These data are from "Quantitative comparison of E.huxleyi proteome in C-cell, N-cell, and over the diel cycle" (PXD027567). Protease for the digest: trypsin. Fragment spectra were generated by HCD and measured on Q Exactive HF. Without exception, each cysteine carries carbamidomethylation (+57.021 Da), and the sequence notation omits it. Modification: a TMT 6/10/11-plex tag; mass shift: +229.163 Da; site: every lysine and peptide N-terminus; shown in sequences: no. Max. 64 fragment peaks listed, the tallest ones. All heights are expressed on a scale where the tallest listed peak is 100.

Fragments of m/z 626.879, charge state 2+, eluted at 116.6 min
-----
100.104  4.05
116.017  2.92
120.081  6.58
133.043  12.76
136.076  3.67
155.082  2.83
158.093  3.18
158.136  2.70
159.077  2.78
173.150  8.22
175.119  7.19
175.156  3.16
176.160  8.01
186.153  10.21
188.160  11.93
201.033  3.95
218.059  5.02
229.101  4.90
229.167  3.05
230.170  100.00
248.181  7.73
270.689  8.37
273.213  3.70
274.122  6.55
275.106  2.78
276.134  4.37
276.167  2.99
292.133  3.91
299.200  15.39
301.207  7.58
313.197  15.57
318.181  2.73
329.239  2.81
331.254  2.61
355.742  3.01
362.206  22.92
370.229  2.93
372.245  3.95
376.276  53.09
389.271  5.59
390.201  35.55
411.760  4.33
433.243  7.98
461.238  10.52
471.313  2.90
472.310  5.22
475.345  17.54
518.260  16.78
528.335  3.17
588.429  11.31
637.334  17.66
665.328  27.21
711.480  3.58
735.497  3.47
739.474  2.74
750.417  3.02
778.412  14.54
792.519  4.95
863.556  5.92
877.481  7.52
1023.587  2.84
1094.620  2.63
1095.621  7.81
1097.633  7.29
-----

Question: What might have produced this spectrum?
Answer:
1. CAGFLVK (confidence 0.99)

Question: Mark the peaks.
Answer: 120.08: imm. F, 133.04: imm. C(cam), 230.17: tag ion, 276.13: int. AGF, 318.18: int. GFL, 362.21: a_1, 376.28: y_1, 390.20: b_1, 433.24: a_2, 461.24: b_2, 475.35: y_2, 518.26: b_3, 588.43: y_3, 637.33: a_4, 665.33: b_4, 735.50: y_4, 750.42: a_5, 778.41: b_5, 792.52: y_5, 863.56: y_6, 877.48: b_6

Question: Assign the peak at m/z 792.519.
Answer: The annotation at m/z 792.519 is y_5, which stands for the last 5 residues (GFLVK), charge 1+.

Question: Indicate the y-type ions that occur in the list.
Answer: y1, y2, y3, y4, y5 and y6.

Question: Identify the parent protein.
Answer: Phosphoglycerate kinase (EMIHUDRAFT_442739, R1F8J4), residues 188 to 194; the same sequence is also encoded elsewhere (other genes: 1).